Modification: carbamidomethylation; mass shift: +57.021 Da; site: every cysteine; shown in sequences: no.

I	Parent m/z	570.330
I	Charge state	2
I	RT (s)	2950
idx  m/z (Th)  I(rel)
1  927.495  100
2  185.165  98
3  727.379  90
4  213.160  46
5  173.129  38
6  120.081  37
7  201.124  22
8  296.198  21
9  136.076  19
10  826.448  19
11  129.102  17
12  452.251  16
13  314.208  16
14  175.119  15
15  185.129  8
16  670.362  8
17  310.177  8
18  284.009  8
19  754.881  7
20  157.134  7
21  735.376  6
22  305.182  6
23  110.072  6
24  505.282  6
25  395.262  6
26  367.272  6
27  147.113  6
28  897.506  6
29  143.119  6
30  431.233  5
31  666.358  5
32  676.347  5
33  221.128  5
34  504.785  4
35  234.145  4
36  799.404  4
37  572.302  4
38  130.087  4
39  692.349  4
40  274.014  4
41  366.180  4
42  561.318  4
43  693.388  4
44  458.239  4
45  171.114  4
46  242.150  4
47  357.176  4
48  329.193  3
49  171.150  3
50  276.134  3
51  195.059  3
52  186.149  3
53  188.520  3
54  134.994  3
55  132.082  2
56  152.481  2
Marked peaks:
ion	m/z
y1 +K	147.113
y2 +S	234.145
y3 +A	305.182
y4 +F	452.251
y6 +AF	670.362
y7 +G	727.379
y8 +V	826.448
y9 +T	927.495
b2 +LV	213.160
b3 +T	314.208
y1-18	129.102
y1-17	130.087
y10-18^2+	504.785
b3-18	296.198
b4-18	395.262
a2	185.165
parent-18^2+	561.318
int. VT-28	173.129
int. VT	201.124
int. GAF	276.134
int. AFF	366.180
imm. F	120.081
Sequence: LVTVGAFFASK - confident
Formula: C55H86N12O14 | Theoretical neutral mass: 1138.6386 Da | Share of listed intensity explained: 75% | Cleavages seen: 8 of 10 | Protein: Bcl-2-like protein 2 (BCL2L2, Q92843) | Measured neutral mass: 1138.645 Da | Order not fixed by the main ion series: L1-V2, A6-F7

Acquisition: Source species: Homo sapiens. Precursors were fragmented using HCD.